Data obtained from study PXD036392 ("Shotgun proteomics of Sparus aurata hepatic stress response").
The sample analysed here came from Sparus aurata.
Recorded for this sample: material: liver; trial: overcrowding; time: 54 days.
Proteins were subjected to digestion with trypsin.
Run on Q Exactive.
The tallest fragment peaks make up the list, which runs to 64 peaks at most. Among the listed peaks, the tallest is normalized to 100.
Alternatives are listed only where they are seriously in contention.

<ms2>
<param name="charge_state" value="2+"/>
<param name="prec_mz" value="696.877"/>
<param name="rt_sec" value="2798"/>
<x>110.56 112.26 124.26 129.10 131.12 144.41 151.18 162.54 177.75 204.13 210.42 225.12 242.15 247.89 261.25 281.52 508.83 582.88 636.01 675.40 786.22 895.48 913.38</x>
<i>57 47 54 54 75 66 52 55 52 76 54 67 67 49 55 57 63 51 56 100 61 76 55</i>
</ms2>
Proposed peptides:
1. LQQQGYTTGLVGK (90%)
Modifications: none
Molecular formula: C61H101N17O20
Protein match: Arylsulfatase D (ARSD, A0A671Z4E4)
Residues: 125-137
Species: Sparus aurata
Precursor neutral mass: 1391.739 Da
Order not fixed by the main ion series: L1-Q2, G5-Y6, T7-V11, G12-K13
Peaks accounted for: 204.13 is y2+; 675.40 is y7+; 895.48 is y9+; 242.15 is b2+; 129.10 is y1-H2O+; 225.12 is b2-NH3+